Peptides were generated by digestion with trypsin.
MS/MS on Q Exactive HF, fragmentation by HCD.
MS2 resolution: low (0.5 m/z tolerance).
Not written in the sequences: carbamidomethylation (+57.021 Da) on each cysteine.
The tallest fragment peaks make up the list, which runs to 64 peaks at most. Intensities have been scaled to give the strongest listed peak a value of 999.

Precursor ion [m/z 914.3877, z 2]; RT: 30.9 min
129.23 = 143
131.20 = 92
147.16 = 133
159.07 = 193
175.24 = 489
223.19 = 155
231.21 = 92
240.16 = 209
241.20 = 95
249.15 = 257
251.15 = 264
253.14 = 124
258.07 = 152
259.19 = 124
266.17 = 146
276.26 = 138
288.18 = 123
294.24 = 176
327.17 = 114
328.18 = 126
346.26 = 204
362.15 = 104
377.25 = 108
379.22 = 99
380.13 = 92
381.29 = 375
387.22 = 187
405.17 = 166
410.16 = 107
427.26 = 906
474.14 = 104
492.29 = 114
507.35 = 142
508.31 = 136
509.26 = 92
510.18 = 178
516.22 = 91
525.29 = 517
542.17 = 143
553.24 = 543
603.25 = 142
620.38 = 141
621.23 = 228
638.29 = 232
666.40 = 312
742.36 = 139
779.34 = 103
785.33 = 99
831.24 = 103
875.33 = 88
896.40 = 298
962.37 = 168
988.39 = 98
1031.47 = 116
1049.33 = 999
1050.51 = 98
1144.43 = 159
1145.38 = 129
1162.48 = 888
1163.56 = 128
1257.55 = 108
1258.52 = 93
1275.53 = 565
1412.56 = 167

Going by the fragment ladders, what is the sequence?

The precursor ion at m/z 914.3877 carries charge 2+, so its neutral mass is 1826.761 Da.

From a start of water plus a proton (19.018), the y ions read from the C-terminal end:
y1 175.24: +156.22 = R
y3 427.26: +252.02 = a gap that fits D + H (order open)
y4 542.17: +114.91 = D
y6 831.24: +289.07 = a gap that fits C(+57.02) + E (order open)
y7 962.37: +131.13 = M
y8 1049.33: +86.96 = S
y9 1162.48: +113.15 = L/I
y10 1275.53: +113.05 = L/I
y11 1412.56: +137.03 = H
How far from the last y ion to MH+? 415.21 = a gap (residues unknown)

From a start of one proton (1.007), the b ions read from the N-terminal end:
b2 159.07: +158.06 = a gap that fits A + S, or G + T (order open)
b3 288.18: +129.11 = E
b5 553.24: +265.06 = a gap that fits H + K/Q (order open)
b6 666.40: +113.16 = L/I
b7 779.34: +112.94 = L/I

Between the cleavages of b 288.18 and y 1412.56, by the precursor mass: 128.04 = K/Q

Partial sequence: <158.06>E(K/Q)HLLSM<289.07>D<252.02>R. I and L are not distinguished.

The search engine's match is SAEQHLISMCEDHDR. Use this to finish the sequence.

SA weighs 158.069, for the gap of 158.06.
C(cam)E weighs 289.073, for the gap of 289.07.
HD weighs 252.086, for the gap of 252.02.
Total: 1826.768 Da calculated, 1826.761 Da from the precursor.

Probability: 0.99
Fragment annotation:
y8	1049.33
y3	427.26
y9	1162.48
y10	1275.53
b5	553.24
y8^2 or a5	525.29
y1	175.24
b6	666.40
a6 or y10^2	638.29
b2	159.07
y7	962.37
y11	1412.56
y9-H2O	1144.43
y4	542.17
y9-H2O+i	1145.38
y9+i	1163.56
b3	288.18
y10-H2O	1257.55
y3-NH3	410.16
b7	779.34
y6	831.24
y8+i	1050.51
y10-H2O+i	1258.52
a2	131.20